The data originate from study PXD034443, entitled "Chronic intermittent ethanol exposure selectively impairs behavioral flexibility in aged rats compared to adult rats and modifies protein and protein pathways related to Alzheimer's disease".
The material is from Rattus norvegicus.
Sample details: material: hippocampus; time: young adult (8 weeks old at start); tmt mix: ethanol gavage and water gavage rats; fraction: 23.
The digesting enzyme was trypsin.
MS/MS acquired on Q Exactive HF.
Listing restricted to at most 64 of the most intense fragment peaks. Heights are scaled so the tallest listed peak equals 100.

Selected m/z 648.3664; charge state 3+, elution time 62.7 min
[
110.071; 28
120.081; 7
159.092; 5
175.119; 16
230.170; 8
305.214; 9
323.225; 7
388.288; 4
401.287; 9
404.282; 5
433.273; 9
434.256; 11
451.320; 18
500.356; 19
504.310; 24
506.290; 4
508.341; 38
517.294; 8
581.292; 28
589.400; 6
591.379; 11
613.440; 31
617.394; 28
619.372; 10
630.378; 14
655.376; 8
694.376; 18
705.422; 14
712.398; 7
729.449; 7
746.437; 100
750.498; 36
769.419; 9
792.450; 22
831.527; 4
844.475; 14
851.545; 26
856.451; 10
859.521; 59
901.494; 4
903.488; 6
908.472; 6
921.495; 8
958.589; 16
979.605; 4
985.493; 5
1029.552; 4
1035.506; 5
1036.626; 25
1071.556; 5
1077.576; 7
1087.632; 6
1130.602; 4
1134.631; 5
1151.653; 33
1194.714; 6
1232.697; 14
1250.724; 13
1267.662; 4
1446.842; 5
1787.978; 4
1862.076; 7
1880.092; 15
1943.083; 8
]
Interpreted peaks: {"451.320": "y1", "508.341": "y2", "655.376": "y3", "712.398": "y4", "769.419": "y5", "856.451": "y6", "985.493": "y7", "433.273": "b1", "504.310": "b2", "617.394": "b3", "746.437": "b4", "859.521": "b5", "958.589": "b6", "1087.632": "b7", "591.379": "y3-CH4SO", "705.422": "y5-CH4SO", "792.450": "y6-CH4SO", "921.495": "y7-CH4SO", "589.400": "a3", "831.527": "a5", "1943.083": "p", "305.214": "tag ion"}
Assignment: (tmtpro)-QAIELVESGGM(ox)GK(tmtpro)
How sure: high
Competing matches: none close
Mods: a TMTpro tag on the N-terminus, oxidation on M11 and a TMTpro tag on K13 | Calculated mass: 1942.0691 Da | Precursor error: +4.3 ppm | Intensity explained: 46% | Source protein: Sodium/hydrogen exchanger 1 (Slc9a1, P26431) | Residues: 588-600 | Taxon: Rattus norvegicus | Observed mass: 1942.077 Da | Order not fixed by the main ion series: none